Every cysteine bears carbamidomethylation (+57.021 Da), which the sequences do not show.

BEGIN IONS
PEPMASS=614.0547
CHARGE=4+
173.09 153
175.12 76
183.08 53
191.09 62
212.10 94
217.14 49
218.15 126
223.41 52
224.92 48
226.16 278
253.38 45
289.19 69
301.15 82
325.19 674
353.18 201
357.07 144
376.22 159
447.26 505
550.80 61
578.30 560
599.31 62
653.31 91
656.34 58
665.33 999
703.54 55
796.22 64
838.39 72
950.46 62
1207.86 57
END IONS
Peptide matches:
* EAGIPKGSGTAGKDYAGDLSMASAAK (90%)
Mods: none; Formula: C103H169N29O38S; Precursor error: -0.3 ppm; Matched intensity: 66%; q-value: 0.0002; Protein: Large ribosomal subunit protein uL11 (rpl11p, A0A060HVY1); Protein positions: 81-106; Organism: Nitrososphaera viennensis; Observed mass: 2452.190 Da; Residues the ladder does not order: E1-A16, G17-D18, A25-K26
Identified fragments: 173.09 (a2); 183.08 (b2-H2O); 218.15 (y2); 226.16 (PK internal); 289.19 (y3); 301.15 (GKD internal); 353.18 (b4-H2O); 376.22 (y4); 447.26 (y5); 578.30 (y6); 665.33 (y7); 838.39 (b18++); 950.46 (y10)

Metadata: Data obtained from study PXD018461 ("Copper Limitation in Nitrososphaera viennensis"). Source organism: Nitrososphaera viennensis EN76. Conditions of this sample: strain: EN76; material: cells; treatment: copper limitation (TETA chelator); time: 13 days; extract: TRIzol protein extract. Digestion protease: trypsin. Recorded on Q Exactive Plus. Multiply charged fragments may be listed at their singly charged m/z, since the data were charge-deconvoluted.